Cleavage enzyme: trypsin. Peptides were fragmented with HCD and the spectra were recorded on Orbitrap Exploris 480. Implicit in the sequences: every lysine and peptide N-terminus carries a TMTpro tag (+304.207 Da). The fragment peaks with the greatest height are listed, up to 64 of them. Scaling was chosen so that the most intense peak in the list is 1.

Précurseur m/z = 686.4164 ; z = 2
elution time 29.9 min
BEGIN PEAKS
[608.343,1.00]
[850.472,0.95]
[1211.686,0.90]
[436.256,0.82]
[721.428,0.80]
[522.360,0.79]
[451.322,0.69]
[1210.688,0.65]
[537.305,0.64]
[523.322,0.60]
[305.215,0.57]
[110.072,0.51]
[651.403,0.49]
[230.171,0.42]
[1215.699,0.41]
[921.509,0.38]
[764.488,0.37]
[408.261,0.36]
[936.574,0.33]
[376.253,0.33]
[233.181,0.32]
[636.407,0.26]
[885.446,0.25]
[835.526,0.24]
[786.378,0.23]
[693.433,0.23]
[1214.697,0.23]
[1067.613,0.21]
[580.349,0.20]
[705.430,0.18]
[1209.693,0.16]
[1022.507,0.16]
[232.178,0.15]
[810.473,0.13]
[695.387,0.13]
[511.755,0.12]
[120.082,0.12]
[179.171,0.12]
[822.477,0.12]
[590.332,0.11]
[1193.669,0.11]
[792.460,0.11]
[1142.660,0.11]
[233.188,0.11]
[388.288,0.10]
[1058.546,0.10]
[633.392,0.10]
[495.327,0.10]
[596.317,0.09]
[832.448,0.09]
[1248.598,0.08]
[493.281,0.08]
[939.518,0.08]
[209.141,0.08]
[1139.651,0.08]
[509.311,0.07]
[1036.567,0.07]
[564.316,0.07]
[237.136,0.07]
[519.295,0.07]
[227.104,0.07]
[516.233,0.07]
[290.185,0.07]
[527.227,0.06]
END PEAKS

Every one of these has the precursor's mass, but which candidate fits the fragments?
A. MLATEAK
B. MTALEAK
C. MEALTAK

MTALEAK, candidate B.

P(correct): 99%
Assigned peaks: b3 608.343, b5 850.472, b1 436.256, b4 721.428, y2 522.360, y1 451.322, b2 537.305, tag ion 305.215, y3 651.403, b6 921.509, y4 764.488, a1 408.261, y6 936.574, y5 835.526, a4 693.433, a3 580.349, a5 822.477, b3-H2O 590.332, y3-H2O 633.392, a2 509.311, b2-H2O 519.295